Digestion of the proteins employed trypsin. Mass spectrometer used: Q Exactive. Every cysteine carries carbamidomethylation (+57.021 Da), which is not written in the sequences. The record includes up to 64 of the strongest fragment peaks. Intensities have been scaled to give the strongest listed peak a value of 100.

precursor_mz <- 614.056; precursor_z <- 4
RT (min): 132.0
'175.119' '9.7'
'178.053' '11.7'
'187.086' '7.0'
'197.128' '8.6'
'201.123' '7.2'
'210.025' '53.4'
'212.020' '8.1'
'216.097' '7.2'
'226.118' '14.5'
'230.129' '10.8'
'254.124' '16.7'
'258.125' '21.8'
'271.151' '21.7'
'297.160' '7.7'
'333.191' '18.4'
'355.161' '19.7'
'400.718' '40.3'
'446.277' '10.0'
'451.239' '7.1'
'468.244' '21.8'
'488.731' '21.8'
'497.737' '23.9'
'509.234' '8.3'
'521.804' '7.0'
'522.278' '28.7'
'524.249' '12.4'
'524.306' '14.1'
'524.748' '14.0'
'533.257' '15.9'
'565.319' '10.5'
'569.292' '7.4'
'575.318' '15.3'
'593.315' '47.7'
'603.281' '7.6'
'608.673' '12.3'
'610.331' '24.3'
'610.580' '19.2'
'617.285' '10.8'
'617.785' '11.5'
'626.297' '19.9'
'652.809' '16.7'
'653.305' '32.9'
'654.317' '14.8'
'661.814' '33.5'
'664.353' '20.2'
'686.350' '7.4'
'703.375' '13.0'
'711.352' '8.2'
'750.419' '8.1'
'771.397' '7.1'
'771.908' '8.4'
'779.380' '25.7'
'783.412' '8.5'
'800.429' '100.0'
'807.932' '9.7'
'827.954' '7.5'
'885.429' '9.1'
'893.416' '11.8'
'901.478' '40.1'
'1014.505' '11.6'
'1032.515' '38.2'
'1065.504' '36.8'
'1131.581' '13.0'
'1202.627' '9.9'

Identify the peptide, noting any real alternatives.
NRPPGAADNTAWAVMTPQELWK
Probability: 99%
Other candidates: n/a

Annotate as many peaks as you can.
333.191 y2, 446.277 y3, 575.318 y4, 703.375 y5, 800.429 y6, 400.718 y6²⁺, 901.478 y7, 451.239 y7²⁺, 1032.515 y8, 1131.581 y9, 1202.627 y10, 271.151 b2, 522.278 b5, 593.315 b6, 297.160 b6²⁺, 664.353 b7, 779.380 b8, 893.416 b9, 497.737 b10²⁺, 1065.504 b11, 533.257 b11²⁺, 626.297 b12²⁺, 661.814 b13²⁺, 711.352 b14²⁺, 686.350 y5-NH3, 1014.505 y8-H2O, 254.124 b2-NH3, 488.731 b10-H2O²⁺, 524.249 b11-H2O²⁺, 524.748 b11-NH3²⁺, 617.285 b12-H2O²⁺, 617.785 b12-NH3²⁺, 652.809 b13-H2O²⁺, 653.305 b13-NH3²⁺, 565.319 a6, 216.097 internal NT, 226.118 internal PQ, 230.129 internal AW-CO, 258.125 internal AW, 355.161 internal PQE, 468.244 internal PQEL, 509.234 internal PPGAAD

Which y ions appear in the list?
y2, y3, y4, y5, y6, y7, y8, y9 and y10.